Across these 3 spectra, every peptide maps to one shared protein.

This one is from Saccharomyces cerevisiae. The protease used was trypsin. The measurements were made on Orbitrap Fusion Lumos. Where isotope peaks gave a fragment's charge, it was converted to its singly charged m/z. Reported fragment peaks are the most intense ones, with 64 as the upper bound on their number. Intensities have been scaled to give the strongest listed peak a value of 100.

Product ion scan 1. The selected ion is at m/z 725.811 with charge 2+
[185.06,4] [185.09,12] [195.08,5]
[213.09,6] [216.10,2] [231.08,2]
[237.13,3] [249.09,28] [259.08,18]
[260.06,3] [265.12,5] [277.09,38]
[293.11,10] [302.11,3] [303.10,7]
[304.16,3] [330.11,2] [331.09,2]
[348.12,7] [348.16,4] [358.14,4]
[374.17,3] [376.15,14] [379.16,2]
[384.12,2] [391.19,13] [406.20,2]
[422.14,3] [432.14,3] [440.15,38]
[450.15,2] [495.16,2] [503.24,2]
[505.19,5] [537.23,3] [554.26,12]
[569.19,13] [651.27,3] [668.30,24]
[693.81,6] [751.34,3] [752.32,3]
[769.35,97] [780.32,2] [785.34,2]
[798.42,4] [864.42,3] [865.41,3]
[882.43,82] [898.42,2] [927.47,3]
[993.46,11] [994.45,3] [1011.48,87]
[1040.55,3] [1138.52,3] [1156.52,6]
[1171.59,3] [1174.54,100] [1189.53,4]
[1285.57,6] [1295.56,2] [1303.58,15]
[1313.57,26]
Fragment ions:
- 213.09: b2-CH4SO+
- 216.10: internal TN
- 249.09: a2+
- 259.08: b2-H2O+
- 265.12: internal EY-CO
- 277.09: b2+
- 293.11: internal EY
- 304.16: y2+
- 374.17: y3-NH3+
- 376.15: b3-CH4SO+
- 379.16: internal TNY
- 391.19: y3+
- 406.20: internal YEI
- 422.14: b3-H2O+
- 440.15: b3+
- 505.19: b4-CH4SO+
- 537.23: y4-NH3+
- 554.26: y4+
- 569.19: b4+
- 651.27: y5-NH3+
- 668.30: y5+
- 693.81: p-CH4SO++
- 751.34: y6-H2O+
- 752.32: y6-NH3+
- 769.35: y6+
- 864.42: y7-H2O+
- 865.41: y7-NH3+
- 882.43: y7+
- 993.46: y8-H2O+
- 994.45: y8-NH3+
- 1011.48: y8+
- 1156.52: y9-H2O+
- 1174.54: y9+
- 1285.57: y10-H2O+
- 1303.58: y10+
Candidate: M(ox)EYEITNYSER
Reliability: almost certain, 99%

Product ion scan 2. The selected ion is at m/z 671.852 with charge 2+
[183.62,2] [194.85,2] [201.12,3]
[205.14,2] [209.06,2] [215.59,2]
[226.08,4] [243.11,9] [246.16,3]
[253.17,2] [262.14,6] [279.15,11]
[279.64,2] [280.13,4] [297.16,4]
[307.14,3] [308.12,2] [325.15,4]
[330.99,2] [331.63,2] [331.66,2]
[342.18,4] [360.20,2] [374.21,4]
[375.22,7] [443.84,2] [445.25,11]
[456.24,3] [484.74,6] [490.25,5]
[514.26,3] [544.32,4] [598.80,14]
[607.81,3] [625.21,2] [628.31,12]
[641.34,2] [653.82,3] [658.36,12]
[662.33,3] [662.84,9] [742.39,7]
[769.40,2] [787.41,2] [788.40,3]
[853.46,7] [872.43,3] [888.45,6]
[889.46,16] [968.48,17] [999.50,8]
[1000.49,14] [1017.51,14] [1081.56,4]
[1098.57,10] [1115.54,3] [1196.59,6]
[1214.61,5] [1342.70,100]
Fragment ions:
- 253.17: b2-NH3+
- 262.14: y2+
- 375.22: y3+
- 484.74: b8++
- 490.25: y4+
- 514.26: b4+
- 598.80: b10++
- 628.31: b5+
- 662.84: p-H2O++
- 853.46: b7+
- 968.48: b8+
- 1081.56: b9+
- 1196.59: b10+
- 1342.70: p+
Candidate: LRDENPKDLDK
Reliability: almost certain, 99%

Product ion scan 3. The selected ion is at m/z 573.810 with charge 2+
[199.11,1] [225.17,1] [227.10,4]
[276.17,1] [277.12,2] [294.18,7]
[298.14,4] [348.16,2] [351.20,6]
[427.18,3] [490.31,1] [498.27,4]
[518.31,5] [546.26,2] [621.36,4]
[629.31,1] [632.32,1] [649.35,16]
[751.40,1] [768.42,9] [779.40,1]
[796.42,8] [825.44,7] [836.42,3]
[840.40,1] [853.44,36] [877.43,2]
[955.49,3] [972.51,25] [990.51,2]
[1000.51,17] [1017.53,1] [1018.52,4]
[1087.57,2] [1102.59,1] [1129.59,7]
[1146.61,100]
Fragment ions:
- 276.17: y2-H2O+
- 294.18: y2+
- 351.20: y3+
- 490.31: a4+
- 498.27: y4+
- 518.31: b4+
- 621.36: a5+
- 629.31: y5+
- 632.32: b5-NH3+
- 649.35: b5+
- 768.42: a6+
- 779.40: b6-NH3+
- 796.42: b6+
- 825.44: a7+
- 836.42: b7-NH3+
- 853.44: b7+
- 877.43: y7+
- 972.51: a8+
- 990.51: y8+
- 1000.51: b8+
- 1146.61: p+
Candidate: RITFMFGFK
Reliability: almost certain, 99%

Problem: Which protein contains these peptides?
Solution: Acetyl-CoA carboxylase (ACC1, Q00955).